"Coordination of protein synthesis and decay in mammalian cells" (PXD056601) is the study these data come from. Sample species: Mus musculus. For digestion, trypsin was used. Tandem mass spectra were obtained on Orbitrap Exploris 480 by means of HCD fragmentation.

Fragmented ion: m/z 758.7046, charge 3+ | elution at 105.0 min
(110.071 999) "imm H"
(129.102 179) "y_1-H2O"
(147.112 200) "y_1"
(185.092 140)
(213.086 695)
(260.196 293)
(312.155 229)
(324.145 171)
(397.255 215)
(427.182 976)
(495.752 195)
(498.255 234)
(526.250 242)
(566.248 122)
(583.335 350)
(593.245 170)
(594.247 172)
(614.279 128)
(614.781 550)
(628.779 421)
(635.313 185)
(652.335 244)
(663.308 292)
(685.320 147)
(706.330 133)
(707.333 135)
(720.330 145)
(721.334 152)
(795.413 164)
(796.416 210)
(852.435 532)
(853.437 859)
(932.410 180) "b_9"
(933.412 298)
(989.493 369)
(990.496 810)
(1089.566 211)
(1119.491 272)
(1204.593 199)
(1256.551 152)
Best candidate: ISDGINMNSHQEVFASLFHK (60%); or something else (40%)